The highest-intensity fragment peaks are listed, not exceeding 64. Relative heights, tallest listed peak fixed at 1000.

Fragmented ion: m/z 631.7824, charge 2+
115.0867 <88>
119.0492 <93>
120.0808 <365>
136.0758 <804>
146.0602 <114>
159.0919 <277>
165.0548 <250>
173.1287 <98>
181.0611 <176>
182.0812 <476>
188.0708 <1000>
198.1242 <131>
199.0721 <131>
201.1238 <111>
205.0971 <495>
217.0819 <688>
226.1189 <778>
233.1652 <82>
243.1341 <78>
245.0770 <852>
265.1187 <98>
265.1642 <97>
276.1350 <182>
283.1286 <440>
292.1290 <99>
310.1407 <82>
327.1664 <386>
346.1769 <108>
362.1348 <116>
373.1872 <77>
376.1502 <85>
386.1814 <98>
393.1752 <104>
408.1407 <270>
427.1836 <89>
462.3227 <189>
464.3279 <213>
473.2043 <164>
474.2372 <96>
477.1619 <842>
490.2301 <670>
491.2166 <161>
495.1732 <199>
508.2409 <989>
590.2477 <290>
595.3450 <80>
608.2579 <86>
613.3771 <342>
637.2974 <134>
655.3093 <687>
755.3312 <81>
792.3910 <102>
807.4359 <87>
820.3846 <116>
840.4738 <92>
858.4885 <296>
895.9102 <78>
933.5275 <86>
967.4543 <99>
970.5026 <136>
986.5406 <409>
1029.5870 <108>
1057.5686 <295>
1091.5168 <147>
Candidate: DEYSIFPQTY
Posterior probability: 99%
Chemical formula: C59H79N11O20 | Monoisotopic mass: 1261.5503 Da | Mass error: -0.0 ppm | Cleavages seen: 7 of 9 | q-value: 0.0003 | Species: Homo sapiens | Residues whose order the peaks leave open: D1-E2, P7-Q8
Explained peaks: 508.2409 = y4 | 245.0770 = b2 | 477.1619 = b4-18 | 136.0758 = immonium Y | 226.1189 = internal PQ | 217.0819 = a2 | 655.3093 = y5 | 490.2301 = y4-18 | 182.0812 = y1 | 283.1286 = y2 | 327.1664 = internal PQT | 120.0808 = immonium F | 590.2477 = b5-18 | 408.1407 = b3 | 495.1732 = b4 | 491.2166 = y4-17 | 637.2974 = y5-18 | 198.1242 = internal PQ-28 | 201.1238 = internal SI | 393.1752 = y3-18 | 173.1287 = internal SI-28 | 265.1187 = y2-18 | 474.2372 = internal FPQT | 608.2579 = b5 | 755.3312 = b6 | 373.1872 = internal FPQ

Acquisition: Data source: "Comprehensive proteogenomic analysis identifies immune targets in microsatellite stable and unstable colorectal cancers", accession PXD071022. Derived from Homo sapiens. Keep in mind that nobody digested this sample with a protease before measuring it. These spectra were measured on Orbitrap Ascend.